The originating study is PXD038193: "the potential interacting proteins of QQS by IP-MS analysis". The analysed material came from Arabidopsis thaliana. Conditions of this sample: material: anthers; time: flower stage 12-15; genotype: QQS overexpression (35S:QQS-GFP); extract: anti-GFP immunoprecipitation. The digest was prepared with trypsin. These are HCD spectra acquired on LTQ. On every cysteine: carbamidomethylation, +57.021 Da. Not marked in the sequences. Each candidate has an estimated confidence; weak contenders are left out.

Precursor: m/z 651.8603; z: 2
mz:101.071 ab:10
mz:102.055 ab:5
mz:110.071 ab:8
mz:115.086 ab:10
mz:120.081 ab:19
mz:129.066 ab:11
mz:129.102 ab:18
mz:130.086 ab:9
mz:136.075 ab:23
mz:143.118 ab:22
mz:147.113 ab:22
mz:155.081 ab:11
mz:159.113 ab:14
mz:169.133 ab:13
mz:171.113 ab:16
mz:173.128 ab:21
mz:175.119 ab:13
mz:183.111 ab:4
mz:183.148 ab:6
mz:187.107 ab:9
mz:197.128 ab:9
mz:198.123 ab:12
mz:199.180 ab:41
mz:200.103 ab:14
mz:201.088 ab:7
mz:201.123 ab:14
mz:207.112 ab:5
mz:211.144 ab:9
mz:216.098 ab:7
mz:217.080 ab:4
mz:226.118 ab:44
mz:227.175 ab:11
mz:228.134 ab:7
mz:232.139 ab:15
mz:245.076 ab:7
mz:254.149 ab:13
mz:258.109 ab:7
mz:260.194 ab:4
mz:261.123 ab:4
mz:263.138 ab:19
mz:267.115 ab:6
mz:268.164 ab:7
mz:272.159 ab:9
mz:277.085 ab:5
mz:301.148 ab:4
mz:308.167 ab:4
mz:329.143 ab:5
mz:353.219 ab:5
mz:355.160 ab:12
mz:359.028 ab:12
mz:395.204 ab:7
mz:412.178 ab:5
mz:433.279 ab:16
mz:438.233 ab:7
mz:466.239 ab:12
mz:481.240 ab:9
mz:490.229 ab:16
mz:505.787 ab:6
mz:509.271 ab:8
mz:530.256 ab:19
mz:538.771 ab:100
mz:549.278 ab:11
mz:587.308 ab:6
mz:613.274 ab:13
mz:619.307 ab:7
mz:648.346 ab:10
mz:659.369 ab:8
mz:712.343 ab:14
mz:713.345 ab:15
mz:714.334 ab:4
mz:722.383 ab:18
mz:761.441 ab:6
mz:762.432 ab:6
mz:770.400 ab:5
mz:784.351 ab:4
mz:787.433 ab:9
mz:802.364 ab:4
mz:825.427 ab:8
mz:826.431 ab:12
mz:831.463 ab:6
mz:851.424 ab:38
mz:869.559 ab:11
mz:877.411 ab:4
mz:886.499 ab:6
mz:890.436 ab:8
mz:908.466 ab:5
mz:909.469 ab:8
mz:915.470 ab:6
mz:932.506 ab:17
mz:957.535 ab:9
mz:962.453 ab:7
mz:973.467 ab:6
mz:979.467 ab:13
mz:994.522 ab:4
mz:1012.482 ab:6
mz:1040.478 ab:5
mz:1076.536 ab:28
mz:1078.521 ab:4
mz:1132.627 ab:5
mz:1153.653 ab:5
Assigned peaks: 101.07 [Q immonium]; 102.06 [E immonium]; 120.08 [F immonium]; 129.10 [y1-18]; 130.09 [y1-17]; 147.11 [y1]; 199.18 [a2]; 216.10 [int. ASG]; 227.18 [b2]; 228.13 [int. GVA]; 355.16 [int. PQE]; 438.23 [y4]; 481.24 [y10-18(2+)]; 509.27 [y5]; 530.26 [y11-17(2+)]; 538.77 [y11(2+)]; 722.38 [y8]; 851.42 [y9]; 962.45 [y10-17]; 1076.54 [y11]
Candidates:
1. IIPQEGGVASGFK 90%
Modifications: none | Molecular formula: C59H95N15O18 | Calculated monoisotopic mass: 1301.6980 Da | Mass error: +6.2 ppm | Intensity explained: 34% | Cleavages seen: 6 of 12 | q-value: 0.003 | Precursor neutral mass: 1301.706 Da | Peptide ends: one end was not made by the enzyme